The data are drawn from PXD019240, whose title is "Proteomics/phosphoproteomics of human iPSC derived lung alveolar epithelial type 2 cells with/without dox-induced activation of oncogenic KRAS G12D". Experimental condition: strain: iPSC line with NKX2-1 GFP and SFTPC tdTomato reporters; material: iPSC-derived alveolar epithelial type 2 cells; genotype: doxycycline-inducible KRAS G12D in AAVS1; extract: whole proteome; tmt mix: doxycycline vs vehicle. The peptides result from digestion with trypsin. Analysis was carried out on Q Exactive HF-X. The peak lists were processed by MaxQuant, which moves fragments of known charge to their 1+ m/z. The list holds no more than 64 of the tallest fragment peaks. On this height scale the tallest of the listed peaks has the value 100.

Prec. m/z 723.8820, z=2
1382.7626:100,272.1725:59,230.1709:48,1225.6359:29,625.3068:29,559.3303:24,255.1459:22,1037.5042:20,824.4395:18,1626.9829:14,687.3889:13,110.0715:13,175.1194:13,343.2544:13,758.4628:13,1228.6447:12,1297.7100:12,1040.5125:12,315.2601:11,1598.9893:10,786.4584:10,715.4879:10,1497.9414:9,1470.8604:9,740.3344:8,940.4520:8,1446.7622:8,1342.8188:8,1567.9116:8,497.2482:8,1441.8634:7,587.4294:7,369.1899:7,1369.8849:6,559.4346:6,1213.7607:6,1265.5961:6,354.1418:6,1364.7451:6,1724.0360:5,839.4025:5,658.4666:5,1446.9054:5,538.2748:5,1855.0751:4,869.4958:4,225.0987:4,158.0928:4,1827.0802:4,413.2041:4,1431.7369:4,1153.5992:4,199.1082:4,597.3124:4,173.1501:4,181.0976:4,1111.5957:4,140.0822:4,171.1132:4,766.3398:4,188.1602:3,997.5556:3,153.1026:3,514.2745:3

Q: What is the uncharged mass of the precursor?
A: The neutral mass is 1445.749 Da, from (m/z − 1.00728) × 2.

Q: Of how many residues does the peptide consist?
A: Number of residues: 10.

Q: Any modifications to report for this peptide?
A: The answer is yes: a TMT 6/10/11-plex tag on the N-terminus and oxidation on M6.

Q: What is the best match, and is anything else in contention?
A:
1. [+229.1629]-LTDQVM[+15.9949]QNPR [firm, 99%]

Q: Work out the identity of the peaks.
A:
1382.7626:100 [unassigned],272.1725:59 [y2],230.1709:48 [intact tag],1225.6359:29 [unassigned],625.3068:29 [unassigned],559.3303:24 [b3],255.1459:22 [y2-NH3],1037.5042:20 [unassigned],824.4395:18 [y7-CH4SO],1626.9829:14 [unassigned],687.3889:13 [b4],110.0715:13 [unassigned],175.1194:13 [y1],343.2544:13 [b1],758.4628:13 [a5],1228.6447:12 [unassigned],1297.7100:12 [unassigned],1040.5125:12 [y9-CH4SO],315.2601:11 [a1],1598.9893:10 [unassigned],786.4584:10 [b5],715.4879:10 [unassigned],1497.9414:9 [unassigned],1470.8604:9 [unassigned],740.3344:8 [unassigned],940.4520:8 [unassigned],1446.7622:8 [prec],1342.8188:8 [unassigned],1567.9116:8 [unassigned],497.2482:8 [y4-NH3],1441.8634:7 [unassigned],587.4294:7 [unassigned],369.1899:7 [y3-NH3],1369.8849:6 [unassigned],559.4346:6 [unassigned],1213.7607:6 [unassigned],1265.5961:6 [unassigned],354.1418:6 [unassigned],1364.7451:6 [unassigned],1724.0360:5 [unassigned],839.4025:5 [unassigned],658.4666:5 [unassigned],1446.9054:5 [unassigned],538.2748:5 [unassigned],1855.0751:4 [unassigned],869.4958:4 [b6-CH4SO],225.0987:4 [unassigned],158.0928:4 [y1-NH3],1827.0802:4 [unassigned],413.2041:4 [unassigned],1431.7369:4 [unassigned],1153.5992:4 [unassigned],199.1082:4 [unassigned],597.3124:4 [y5-CH4SO],173.1501:4 [unassigned],181.0976:4 [unassigned],1111.5957:4 [b8-CH4SO],140.0822:4 [unassigned],171.1132:4 [unassigned],766.3398:4 [unassigned],188.1602:3 [unassigned],997.5556:3 [b7-CH4SO],153.1026:3 [unassigned],514.2745:3 [y4]

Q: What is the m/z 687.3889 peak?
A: You are looking at b4 at m/z 687.3889, which corresponds to the first 4 residues (LTDQ), charge 1+.